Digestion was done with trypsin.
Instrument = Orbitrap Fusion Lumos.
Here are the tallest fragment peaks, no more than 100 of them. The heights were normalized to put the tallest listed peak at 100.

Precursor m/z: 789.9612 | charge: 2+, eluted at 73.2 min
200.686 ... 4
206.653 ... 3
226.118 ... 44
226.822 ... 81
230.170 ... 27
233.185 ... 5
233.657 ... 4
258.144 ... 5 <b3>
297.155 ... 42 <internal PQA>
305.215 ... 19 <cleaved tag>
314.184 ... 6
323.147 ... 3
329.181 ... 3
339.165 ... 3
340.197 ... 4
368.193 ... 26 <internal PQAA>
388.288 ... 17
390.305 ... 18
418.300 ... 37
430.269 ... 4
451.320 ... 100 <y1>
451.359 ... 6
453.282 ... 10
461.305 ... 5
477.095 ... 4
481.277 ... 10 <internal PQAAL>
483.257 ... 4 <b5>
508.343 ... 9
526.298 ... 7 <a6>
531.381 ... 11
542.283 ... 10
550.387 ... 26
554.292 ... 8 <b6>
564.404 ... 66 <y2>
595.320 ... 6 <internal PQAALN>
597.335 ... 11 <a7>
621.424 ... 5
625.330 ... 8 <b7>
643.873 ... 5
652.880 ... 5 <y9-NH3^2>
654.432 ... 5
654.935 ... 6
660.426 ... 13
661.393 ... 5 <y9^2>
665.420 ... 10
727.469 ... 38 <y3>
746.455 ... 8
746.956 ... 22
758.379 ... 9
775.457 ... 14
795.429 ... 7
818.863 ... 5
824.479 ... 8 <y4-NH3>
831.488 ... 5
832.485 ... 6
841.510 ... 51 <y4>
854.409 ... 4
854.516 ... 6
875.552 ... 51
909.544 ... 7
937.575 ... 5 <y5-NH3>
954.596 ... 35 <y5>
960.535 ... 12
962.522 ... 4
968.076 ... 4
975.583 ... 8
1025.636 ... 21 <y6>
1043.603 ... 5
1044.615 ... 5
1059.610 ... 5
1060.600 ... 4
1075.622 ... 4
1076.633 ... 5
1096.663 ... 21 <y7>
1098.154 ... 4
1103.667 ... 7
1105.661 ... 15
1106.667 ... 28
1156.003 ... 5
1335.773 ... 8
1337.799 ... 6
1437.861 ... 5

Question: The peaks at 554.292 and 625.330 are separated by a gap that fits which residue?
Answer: Taking the difference yields 71.038, in agreement with alanine (A), residue mass 71.037.

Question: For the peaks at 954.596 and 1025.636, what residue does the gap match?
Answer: The difference is 71.040, which corresponds to alanine (A), residue mass 71.037.

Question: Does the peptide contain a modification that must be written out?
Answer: Yes, it bears a TMTpro tag on K12.

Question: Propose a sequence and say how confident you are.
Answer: SGLPQAALNYIK(tmtpro)
Estimated confidence: 99%

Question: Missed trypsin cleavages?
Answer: Zero missed sites.